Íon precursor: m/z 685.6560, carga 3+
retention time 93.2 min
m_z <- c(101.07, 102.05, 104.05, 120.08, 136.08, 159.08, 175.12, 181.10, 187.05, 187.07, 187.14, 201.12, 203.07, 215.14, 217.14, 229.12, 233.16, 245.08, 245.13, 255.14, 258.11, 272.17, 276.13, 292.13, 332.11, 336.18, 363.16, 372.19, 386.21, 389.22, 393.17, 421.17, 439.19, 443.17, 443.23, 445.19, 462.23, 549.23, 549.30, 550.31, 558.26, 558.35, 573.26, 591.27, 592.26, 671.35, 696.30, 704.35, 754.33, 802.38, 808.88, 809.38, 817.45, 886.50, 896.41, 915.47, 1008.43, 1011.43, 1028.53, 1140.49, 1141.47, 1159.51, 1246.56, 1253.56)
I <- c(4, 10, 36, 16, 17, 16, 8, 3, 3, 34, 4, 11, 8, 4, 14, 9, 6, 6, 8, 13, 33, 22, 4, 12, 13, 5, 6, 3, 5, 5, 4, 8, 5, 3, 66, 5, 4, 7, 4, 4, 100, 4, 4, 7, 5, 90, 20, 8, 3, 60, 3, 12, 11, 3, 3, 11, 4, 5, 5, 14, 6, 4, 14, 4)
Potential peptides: {"DAAYQFISDELMLDGNPR": "99%"}
Formula: C89H135N23O31S
Error: +2.3 ppm
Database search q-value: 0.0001
Neutral mass: 2053.946 Da
Peak assignments: immonium Q 101.07 | immonium E 102.05 | immonium M 104.05 | immonium F 120.08 | immonium Y 136.08 | a2 159.08 | y1 175.12 | b2 187.07 | int. IS 201.12 | int. SD 203.07 | int. LM-28 217.14 | int. LD 229.12 | int. DE 245.08 | int. LM 245.13 | y2-17 255.14 | b3 258.11 | y2 272.17 | int. QF 276.13 | int. YQ 292.13 | int. SDE 332.11 | y6^2 336.18 | int. AYQ 363.16 | y3 386.21 | int. QFI 389.22 | a4 393.17 | b4 421.17 | int. YQF 439.19 | y4 443.23 | int. ISDE 445.19 | b5 549.23 | y5 558.26 | y6 671.35 | b6 696.30 | y7 802.38 | y14-18^2 808.88 | b7 809.38 | b8 896.41 | y8 915.47 | b10 1140.49 | y11 1246.56 | b11 1253.56

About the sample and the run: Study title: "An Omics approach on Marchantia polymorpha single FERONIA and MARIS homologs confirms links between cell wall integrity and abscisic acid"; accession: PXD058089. Sample organism: Marchantia polymorpha. The sample: run type: fraction series; material: thallus with rhizoids; pooled conditions: Tak-1, Tak-2, Mpfer-1, Mpmri-1; extract: strong cation exchange fractionation; fraction: SCX fraction 6. enzyme=trypsin. These are HCD spectra acquired on Q Exactive Plus.